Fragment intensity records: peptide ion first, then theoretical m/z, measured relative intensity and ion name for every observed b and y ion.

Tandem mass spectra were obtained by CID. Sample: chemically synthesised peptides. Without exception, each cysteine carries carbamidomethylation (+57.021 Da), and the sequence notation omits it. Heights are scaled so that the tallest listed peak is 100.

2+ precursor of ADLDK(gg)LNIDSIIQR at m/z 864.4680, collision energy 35
303.1775 <10> = y2
415.1823 <4> = b4
416.2616 <34> = y3
442.7272 <1> = b7²⁺
529.3456 <13> = y4
600.2988 <6> = b10²⁺
616.3777 <54> = y5
656.8408 <3> = b11²⁺
657.3203 <46> = b5
713.3828 <5> = b12²⁺
714.8939 <18> = y11²⁺
731.4046 <83> = y6
770.4043 <46> = b6
771.4359 <57> = y12²⁺
777.4121 <2> = b13²⁺
828.9494 <6> = y13²⁺
844.4887 <32> = y7
884.4472 <9> = b7
958.5316 <100> = y8
997.5313 <36> = b8
1071.6157 <59> = y9
1112.5582 <27> = b9
1199.5902 <5> = b10
1312.6743 <23> = b11
1313.7535 <12> = y10
1425.7584 <13> = b12
1428.7805 <3> = y11
1553.8170 <9> = b13

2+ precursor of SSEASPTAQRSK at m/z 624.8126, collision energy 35
234.1448 <12> = y2
304.1139 <5> = b3
345.6983 <2> = y6²⁺
375.1510 <7> = b4
390.2459 <9> = y3
394.2247 <16> = y7²⁺
437.7407 <21> = y8²⁺
462.1831 <10> = b5
473.2592 <26> = y9²⁺
508.2438 <3> = b10²⁺
518.3045 <28> = y4
537.7805 <21> = y10²⁺
551.7598 <7> = b11²⁺
559.2358 <5> = b6
581.2966 <22> = y11²⁺
589.3416 <21> = y5
660.2835 <3> = b7
690.3893 <3> = y6
731.3206 <3> = b8
787.4421 <100> = y7
859.3792 <3> = b9
874.4741 <38> = y8
945.5112 <14> = y9
1015.4803 <21> = b10
1074.5538 <5> = y10
1102.5123 <17> = b11

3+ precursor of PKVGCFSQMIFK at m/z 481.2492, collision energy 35
147.1128 <11> = y1
226.1550 <28> = b2
269.6565 <3> = y4²⁺
271.6414 <7> = b5²⁺
294.1812 <62> = y2
325.2234 <22> = b3
333.6858 <8> = y5²⁺
345.1756 <29> = b6²⁺
377.2018 <14> = y6²⁺
382.2449 <4> = b4
388.6916 <18> = b7²⁺
407.2653 <40> = y3
450.7360 <32> = y7²⁺
452.7209 <20> = b8²⁺
518.2411 <17> = b9²⁺
530.7513 <10> = y8²⁺
538.3058 <89> = y4
542.2755 <15> = b5
559.2621 <4> = y9²⁺
574.7832 <12> = b10²⁺
608.7963 <28> = y10²⁺
648.3174 <23> = b11²⁺
666.3643 <79> = y5
672.8438 <52> = y11²⁺
689.3439 <20> = b6
753.3964 <100> = y6
776.3760 <10> = b7
900.4648 <21> = y7
904.4346 <7> = b8
1035.4750 <4> = b9
1148.5591 <2> = b10

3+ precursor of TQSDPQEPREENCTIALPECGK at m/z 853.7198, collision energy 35
364.1649 <2> = y3
432.1725 <8> = b4
590.2603 <34> = y5
657.2839 <2> = b6
703.3444 <12> = y6
706.3079 <2> = b12²⁺
774.3815 <29> = y7
786.3264 <22> = b7
836.8470 <12> = b14²⁺
838.8902 <3> = y14²⁺
887.4655 <70> = y8
893.3890 <21> = b15²⁺
928.9076 <15> = b16²⁺
951.9379 <8> = y16²⁺
985.4496 <27> = b17²⁺
988.5132 <5> = y9
1015.9672 <2> = y17²⁺
1064.4935 <100> = y18²⁺
1098.4973 <1> = b19²⁺
1122.0070 <18> = y19²⁺
1148.5438 <2> = y10
1165.5229 <88> = y20²⁺
1168.5229 <2> = b10
1297.5656 <1> = b11

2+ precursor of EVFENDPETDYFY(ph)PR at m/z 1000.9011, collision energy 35
505.2293 <17> = b4
515.2014 <40> = y3
521.2075 <5> = y7²⁺
585.7288 <5> = y8²⁺
619.2722 <11> = b5
634.2552 <6> = y9²⁺
662.2698 <27> = y4
691.7687 <6> = y10²⁺
734.2991 <22> = b6
748.7901 <10> = y11²⁺
813.3114 <12> = y12²⁺
825.3331 <22> = y5
831.3519 <6> = b7
886.8456 <67> = y13²⁺
936.3798 <50> = y14²⁺
940.3600 <34> = y6
960.3945 <46> = b8
1041.4077 <19> = y7
1061.4421 <5> = b9
1170.4503 <9> = y8
1176.4691 <16> = b10
1267.5031 <100> = y9
1339.5325 <12> = b11
1382.5300 <26> = y10
1486.6008 <19> = b12
1496.5730 <18> = y11
1625.6156 <2> = y12
1729.6305 <23> = b13
1826.6833 <2> = b14

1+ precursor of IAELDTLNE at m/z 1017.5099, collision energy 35
314.1711 <3> = b3
427.2551 <4> = b4
476.2351 <5> = y4
542.2820 <14> = b5
591.2620 <6> = y5
643.3297 <47> = b6
704.3461 <11> = y6
756.4138 <100> = b7
833.3887 <11> = y7
870.4567 <49> = b8
904.4258 <1> = y8